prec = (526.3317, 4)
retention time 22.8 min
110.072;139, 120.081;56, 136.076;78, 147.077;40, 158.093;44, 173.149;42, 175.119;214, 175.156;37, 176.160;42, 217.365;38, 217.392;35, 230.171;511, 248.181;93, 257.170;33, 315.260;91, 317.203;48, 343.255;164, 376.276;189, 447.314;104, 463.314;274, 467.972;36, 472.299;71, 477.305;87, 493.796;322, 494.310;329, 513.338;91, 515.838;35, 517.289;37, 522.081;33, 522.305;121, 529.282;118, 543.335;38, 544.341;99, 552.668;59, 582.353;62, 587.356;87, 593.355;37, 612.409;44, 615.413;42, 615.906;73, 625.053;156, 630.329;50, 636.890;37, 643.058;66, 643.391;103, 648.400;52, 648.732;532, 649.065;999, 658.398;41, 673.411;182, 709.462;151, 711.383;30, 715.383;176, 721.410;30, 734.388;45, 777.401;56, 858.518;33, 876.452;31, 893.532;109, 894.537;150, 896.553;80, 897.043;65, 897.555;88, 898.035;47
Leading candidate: [+229.1629]-LEAGDK[+229.1629]K[+229.1629]PEAK[+229.1629] - 0.99
Calculated mass: 2101.2918 Da | Mass error: +2.8 ppm | Backbone bonds with an ion: 8 of 10 | Protein match: NADH dehydrogenase [ubiquinone] iron-sulfur protein 3, mitochondrial (Ndufs3, D3ZG43) | Residues: 335-345 | Organism: Rattus norvegicus | Neutral mass: 2101.298 Da
Peak identities: 230.171 = intact tag; 463.314 = y6+++; 376.276 = y1; 673.411 = y4; 715.383 = b5; 343.255 = b1; 447.314 = y2; 544.341 = y9+++; 315.260 = a1; 477.305 = b7+++; 587.356 = y10+++; 472.299 = b2; 552.668 = b9+++; 543.335 = b3; 515.838 = y5++; 522.081 = parent-NH3++++

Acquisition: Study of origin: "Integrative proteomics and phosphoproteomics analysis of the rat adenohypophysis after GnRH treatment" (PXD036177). Sample origin: Rattus norvegicus. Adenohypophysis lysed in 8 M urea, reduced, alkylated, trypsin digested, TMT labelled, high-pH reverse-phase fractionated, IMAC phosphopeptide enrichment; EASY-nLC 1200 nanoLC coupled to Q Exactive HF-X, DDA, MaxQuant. Sample conditions: material: adenohypophysis; multiplexed conditions: negative control and GnRH (gonadorelin) treated. The proteins were cleaved with trypsin. MS2 fragmentation method: HCD.